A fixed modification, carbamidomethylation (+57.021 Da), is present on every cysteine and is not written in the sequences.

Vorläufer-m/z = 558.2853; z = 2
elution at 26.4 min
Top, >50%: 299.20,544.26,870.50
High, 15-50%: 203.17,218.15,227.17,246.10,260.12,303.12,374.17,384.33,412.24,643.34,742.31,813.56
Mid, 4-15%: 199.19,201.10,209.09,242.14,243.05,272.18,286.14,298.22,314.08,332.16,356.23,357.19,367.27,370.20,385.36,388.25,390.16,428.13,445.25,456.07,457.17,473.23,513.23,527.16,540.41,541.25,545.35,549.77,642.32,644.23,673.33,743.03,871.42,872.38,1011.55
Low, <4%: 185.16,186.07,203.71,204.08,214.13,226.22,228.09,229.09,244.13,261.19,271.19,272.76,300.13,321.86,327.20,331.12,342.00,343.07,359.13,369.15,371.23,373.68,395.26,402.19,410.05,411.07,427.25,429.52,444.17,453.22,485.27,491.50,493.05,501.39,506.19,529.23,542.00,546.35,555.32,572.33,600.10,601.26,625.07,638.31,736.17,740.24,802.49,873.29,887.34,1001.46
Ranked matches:
1) NMGAVVPQGSR (0.99)
Mods: none
Molecular formula: C45H78N16O15S
Theoretical neutral mass: 1114.5553 Da
Precursor error: +0.6 ppm
Share of listed intensity explained: 46%
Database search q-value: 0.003
Taxon: Mus musculus
Observed mass: 1114.556 Da
Interpreted peaks: 218.15 -> a2, 229.09 -> b2-NH3, 246.10 -> b2, 286.14 -> b3-NH3, 303.12 -> b3, 356.23 -> b4-H2O, 374.17 -> b4, 445.25 -> a5, 473.23 -> b5, 544.26 -> y5, 545.35 -> y5 13C, 555.32 -> b6-NH3, 572.33 -> b6, 643.34 -> y6, 644.23 -> y6 13C, 742.31 -> y7, 813.56 -> y8, 870.50 -> y9, 871.42 -> y9 13C, 1001.46 -> y10

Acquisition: The sample is from Mus musculus. Sample conditions: material: oncogene-expressing (E1A, HRas G12V) mouse embryonic fibroblasts; genotype: control shRNA (Renilla); medium: DMEM with 10% FBS. Proteins were subjected to digestion with trypsin. Precursors were fragmented using HCD; instrument: Orbitrap Eclipse. MS2 resolution: low (0.5 m/z tolerance).